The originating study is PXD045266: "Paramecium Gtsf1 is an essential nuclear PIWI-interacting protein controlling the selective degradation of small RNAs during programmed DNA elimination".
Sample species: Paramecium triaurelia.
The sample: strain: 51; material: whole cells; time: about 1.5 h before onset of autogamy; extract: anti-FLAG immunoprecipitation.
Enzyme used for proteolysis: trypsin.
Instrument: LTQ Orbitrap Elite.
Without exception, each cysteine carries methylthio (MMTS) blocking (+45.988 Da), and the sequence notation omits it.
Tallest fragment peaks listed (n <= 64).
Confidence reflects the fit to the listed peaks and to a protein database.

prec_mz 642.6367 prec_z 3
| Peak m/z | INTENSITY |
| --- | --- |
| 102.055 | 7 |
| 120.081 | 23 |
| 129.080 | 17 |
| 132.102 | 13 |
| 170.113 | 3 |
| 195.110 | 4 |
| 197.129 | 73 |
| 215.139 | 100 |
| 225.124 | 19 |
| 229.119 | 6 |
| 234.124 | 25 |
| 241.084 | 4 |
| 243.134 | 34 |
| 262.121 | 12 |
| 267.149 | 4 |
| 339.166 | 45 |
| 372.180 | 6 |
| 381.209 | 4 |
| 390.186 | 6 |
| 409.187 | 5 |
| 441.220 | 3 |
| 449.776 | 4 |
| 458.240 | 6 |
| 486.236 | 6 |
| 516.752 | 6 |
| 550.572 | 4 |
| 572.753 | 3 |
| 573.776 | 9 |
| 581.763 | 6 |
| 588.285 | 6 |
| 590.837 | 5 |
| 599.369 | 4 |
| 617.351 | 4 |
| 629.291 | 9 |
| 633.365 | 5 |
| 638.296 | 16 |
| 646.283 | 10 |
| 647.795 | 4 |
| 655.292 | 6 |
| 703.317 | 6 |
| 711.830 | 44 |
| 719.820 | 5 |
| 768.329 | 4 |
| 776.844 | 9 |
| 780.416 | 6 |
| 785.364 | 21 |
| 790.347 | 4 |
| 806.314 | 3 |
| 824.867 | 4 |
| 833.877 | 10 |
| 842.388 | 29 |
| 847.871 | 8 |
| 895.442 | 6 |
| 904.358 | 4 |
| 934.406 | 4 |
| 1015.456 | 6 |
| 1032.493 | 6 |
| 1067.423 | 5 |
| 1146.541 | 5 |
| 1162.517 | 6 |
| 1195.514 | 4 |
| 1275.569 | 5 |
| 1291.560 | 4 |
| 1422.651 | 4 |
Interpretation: EINFFENHDYKVEEI
Confidence: 99%
Close rivals: none found
Mods: none | Calculated monoisotopic mass: 1924.8843 Da | Error: +2.1 ppm | Matched intensity: 69% | Bond coverage: 11 of 14 | Observed mass: 1924.888 Da
Labelled peaks: 102.055 [a1] | 120.081 [imm(F)] | 132.102 [y1] | 215.139 [a2] | 225.124 [b2-H2O] | 229.119 [int VE] | 234.124 [int NF-CO] | 243.134 [b2] | 262.121 [int NF] | 339.166 [b3-H2O] | 372.180 [y3-H2O] | 390.186 [y3] | 409.187 [int NFF] | 486.236 [b4-H2O] | 516.752 [y8^2] | 573.776 [y9^2] | 617.351 [y5] | 629.291 [y10-H2O^2] | 638.296 [y10^2] | 703.317 [y11-NH3^2] | 711.830 [y11^2] | 776.844 [y12-NH3^2] | 780.416 [y6] | 785.364 [y12^2] | 824.867 [b13-NH3^2] | 833.877 [y13-NH3^2] | 842.388 [y13^2] | 895.442 [y7] | 1032.493 [y8] | 1146.541 [y9] | 1275.569 [y10] | 1422.651 [y11]